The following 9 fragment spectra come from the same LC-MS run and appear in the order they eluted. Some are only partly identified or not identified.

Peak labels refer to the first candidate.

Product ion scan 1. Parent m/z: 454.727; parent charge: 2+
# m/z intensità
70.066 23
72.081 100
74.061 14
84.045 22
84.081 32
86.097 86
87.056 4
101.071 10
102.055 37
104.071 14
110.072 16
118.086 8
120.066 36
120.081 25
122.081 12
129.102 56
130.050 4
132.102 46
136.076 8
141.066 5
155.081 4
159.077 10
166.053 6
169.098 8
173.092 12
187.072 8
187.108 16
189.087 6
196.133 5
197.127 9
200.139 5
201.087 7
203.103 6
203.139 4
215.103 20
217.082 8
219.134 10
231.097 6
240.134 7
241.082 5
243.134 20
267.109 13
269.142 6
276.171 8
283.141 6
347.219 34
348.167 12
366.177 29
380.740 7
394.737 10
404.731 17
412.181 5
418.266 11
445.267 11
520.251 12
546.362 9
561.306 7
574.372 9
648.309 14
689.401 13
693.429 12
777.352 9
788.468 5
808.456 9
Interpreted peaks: y1 +I at 132.102, b2 +HE at 267.109, b3 +V at 366.177, b5 +PG at 520.251, b6 +Q at 648.309, b7 +E at 777.352, y2-18 at 243.134, b3-18 at 348.167, int PGQ at 283.141, int PGQE at 412.181, imm. P at 70.066, imm. V at 72.081, imm. E-18 at 84.045, imm. L/I at 86.097, imm. Q at 101.071, imm. E at 102.055, imm. H at 110.072
Best hit: HEVPGQEI
Match confidence: 80%
Measured neutral mass: 907.439 Da

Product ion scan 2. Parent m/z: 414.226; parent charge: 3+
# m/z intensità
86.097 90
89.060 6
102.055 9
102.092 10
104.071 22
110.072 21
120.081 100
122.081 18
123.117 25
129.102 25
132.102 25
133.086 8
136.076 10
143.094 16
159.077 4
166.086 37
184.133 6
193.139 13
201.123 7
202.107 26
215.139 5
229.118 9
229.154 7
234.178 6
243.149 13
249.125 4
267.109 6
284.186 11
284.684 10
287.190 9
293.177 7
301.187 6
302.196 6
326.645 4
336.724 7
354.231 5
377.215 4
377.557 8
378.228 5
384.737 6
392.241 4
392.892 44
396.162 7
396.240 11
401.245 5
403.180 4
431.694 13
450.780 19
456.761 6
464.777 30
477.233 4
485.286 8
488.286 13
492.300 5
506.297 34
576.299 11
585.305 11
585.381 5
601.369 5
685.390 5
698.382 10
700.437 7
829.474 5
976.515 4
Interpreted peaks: none made
Best hit: unassigned
Measured neutral mass: 1239.656 Da

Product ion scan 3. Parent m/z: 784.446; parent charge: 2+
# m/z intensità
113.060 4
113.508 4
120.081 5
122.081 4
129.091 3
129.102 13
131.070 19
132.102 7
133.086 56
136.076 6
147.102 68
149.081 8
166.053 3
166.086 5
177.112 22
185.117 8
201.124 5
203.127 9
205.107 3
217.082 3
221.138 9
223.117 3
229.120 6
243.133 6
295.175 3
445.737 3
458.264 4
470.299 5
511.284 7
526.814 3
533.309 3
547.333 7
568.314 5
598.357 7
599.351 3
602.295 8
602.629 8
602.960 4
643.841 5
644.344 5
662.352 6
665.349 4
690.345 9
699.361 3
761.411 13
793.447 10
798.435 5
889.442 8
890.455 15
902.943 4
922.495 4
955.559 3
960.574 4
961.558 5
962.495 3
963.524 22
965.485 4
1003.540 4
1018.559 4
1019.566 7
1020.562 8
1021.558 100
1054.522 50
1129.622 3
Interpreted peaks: none made
Best hit: unassigned
Measured neutral mass: 1566.877 Da

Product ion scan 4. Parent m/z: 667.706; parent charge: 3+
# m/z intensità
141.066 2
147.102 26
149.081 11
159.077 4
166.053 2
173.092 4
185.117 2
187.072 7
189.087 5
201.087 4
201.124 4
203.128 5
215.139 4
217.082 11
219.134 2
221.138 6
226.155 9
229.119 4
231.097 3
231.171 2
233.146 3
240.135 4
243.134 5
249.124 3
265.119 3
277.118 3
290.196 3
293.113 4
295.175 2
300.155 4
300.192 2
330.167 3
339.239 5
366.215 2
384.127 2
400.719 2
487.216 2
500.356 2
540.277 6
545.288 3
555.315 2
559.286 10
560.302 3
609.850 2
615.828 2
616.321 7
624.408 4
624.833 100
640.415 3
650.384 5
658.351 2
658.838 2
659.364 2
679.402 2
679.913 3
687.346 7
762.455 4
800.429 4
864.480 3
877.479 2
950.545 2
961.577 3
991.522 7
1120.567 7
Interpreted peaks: none made
Best hit: unidentified
Measured neutral mass: 2000.096 Da

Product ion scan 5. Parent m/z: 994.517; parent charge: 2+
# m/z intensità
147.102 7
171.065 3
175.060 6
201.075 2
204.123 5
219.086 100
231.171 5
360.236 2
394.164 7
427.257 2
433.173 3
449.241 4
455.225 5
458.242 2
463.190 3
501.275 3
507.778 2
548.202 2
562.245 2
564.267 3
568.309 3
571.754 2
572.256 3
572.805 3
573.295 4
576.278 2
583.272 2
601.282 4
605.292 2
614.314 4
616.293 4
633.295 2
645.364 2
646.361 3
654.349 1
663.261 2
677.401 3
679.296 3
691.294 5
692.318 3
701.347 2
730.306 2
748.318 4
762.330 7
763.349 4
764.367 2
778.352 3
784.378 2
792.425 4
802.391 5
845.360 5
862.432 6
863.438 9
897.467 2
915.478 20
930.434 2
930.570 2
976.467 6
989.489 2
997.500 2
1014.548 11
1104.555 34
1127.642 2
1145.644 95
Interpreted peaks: none made
Best hit: unknown
Measured neutral mass: 1987.019 Da

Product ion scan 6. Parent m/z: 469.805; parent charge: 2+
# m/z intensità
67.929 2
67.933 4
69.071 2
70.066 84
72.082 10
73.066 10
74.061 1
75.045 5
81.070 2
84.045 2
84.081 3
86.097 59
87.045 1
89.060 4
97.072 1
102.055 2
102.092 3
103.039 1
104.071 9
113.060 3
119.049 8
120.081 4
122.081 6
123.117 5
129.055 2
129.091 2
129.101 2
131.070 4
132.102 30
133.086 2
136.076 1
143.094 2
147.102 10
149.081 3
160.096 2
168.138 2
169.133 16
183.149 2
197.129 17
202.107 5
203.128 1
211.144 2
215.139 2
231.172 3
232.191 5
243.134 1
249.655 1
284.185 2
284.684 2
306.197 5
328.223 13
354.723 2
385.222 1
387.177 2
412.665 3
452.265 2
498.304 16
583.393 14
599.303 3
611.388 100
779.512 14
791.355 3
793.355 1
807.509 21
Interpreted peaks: y1 +L at 132.102, y2 +V at 231.172, y3 +P at 328.223, b3 +LDR at 385.222, b4 +I at 498.304, b4(2+) at 249.655, b5 +I at 611.388, b5(2+) at 306.197, b6(2+) +P at 354.723, b7 +V at 807.509, a5 at 583.393, a7 at 779.512, int PV-28 at 169.133, int IP-28 at 183.149, int PV at 197.129, int IP at 211.144, imm. P at 70.066, imm. V at 72.082, imm. L/I at 86.097
Best hit: LDRIIPVL
Match confidence: 50%
Alternative assignments: RDILLPVI 30%
More than one peptide fits the precursor and some of the fragments.
Measured neutral mass: 937.595 Da

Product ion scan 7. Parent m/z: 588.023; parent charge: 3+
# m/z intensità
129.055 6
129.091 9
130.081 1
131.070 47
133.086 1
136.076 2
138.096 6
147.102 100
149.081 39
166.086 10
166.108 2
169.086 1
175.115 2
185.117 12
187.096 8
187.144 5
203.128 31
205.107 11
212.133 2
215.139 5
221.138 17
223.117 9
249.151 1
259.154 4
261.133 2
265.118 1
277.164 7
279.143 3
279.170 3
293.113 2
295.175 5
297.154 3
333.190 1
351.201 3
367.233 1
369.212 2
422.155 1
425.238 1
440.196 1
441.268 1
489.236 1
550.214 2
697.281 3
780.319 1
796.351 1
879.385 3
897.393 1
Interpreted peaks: none made
Best hit: none found
Measured neutral mass: 1761.047 Da

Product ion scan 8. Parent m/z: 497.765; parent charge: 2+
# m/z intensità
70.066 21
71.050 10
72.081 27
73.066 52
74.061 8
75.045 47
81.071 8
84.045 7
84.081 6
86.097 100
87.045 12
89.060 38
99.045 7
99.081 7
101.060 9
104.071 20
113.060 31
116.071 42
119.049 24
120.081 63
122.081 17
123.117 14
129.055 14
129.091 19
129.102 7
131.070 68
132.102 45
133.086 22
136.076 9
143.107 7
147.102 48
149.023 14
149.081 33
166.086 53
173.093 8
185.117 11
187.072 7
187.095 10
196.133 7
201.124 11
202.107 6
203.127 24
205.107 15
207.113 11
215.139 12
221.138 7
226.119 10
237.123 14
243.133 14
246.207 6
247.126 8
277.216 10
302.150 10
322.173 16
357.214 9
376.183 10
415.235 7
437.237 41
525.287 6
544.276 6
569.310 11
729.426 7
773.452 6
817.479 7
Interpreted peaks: y1 +F at 166.086, y2 +A at 237.123, b2 +IE at 243.133, b5 +PGF at 544.276, b3-18 at 322.173, a2 at 215.139, int PGF at 302.150, int PGFL at 415.235, imm. P at 70.066, imm. T at 74.061, imm. E-18 at 84.045, imm. L/I at 86.097, imm. F at 120.081
Best hit: IEPGFLTAF
Match confidence: 65%
Measured neutral mass: 993.515 Da

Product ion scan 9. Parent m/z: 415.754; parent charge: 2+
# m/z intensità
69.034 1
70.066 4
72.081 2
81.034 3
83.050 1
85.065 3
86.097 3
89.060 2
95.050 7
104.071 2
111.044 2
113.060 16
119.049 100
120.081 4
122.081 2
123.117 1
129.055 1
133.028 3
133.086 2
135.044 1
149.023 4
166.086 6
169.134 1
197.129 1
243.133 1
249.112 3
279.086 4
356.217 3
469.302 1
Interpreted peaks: none made
Best hit: unknown
Measured neutral mass: 829.493 Da

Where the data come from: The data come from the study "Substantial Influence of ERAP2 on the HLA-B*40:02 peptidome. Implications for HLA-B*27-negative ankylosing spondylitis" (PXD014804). organism=Homo sapiens. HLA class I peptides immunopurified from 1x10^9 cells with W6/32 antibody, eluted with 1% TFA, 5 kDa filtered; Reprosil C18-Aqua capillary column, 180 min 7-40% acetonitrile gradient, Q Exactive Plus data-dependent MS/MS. Sample conditions: strain: HMy2.C1R transfected with HLA-B*40:02; material: B lymphoblastoid cells; extract: HLA class I-bound peptides (W6/32 immunoaffinity, acid elution). The spectra come from peptides that were not subjected to protease digestion. For these spectra the fragmentation method was HCD.